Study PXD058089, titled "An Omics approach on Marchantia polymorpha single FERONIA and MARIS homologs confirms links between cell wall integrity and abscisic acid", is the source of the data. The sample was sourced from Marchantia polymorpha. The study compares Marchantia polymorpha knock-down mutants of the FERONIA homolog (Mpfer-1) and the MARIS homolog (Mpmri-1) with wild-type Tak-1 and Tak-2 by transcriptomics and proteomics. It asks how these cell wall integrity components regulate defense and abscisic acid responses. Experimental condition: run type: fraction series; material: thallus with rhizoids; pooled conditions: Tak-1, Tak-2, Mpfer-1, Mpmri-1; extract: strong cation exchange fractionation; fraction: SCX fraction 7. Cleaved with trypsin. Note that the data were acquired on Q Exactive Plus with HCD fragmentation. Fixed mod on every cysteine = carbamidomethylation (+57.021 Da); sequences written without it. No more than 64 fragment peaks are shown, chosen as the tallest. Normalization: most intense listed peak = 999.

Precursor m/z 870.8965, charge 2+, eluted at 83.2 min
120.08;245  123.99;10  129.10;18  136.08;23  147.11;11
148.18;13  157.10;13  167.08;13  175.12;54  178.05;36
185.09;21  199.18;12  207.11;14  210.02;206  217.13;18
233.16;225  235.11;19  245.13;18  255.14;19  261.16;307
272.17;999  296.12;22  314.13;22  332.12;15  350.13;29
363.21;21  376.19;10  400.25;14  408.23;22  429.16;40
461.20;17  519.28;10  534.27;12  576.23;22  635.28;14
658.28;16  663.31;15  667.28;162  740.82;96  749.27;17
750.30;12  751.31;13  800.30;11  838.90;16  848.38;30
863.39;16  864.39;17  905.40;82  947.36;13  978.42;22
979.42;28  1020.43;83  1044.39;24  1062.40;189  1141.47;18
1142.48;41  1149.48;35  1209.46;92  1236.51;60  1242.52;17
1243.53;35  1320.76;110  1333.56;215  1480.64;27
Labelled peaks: 175.12: y1 +R, 272.17: y2 +P, 534.27: y4 +FD, 663.31: y5 +E, 848.38: y7 +GQ, 905.40: y8 +G, 1020.43: y9 +N(+0.98), 1149.48: y10 +E, 1236.51: y11 +S, 1333.56: y12 +P, 667.28: y12^2+, 1480.64: y13 +F, 740.82: y13^2+, 261.16: b2 +FL, 408.23: b3 +F, 255.14: y2-NH3, 658.28: y12-H2O^2+, 233.16: a2, 157.10: internal PS-CO, 167.08: internal PS-H2O, 185.09: internal PS, 217.13: internal FP-CO, 245.13: internal FP, 296.12: internal PSE-H2O, 314.13: internal PSE, 429.16: internal PSEN(+0.98), 461.20: internal FPSE, 120.08: Imm-F
Hits: {"FLFPSEN(+0.98)GGQEFDPR": "high"}
Mods: deamidation on N7
Calculated monoisotopic mass: 1739.7791 Da
Matched intensity: 71%
Bond coverage: 11 of 14
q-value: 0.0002
Observed mass: 1739.778 Da
Residues the ladder does not order: F1-L2, G9-Q10, F12-D13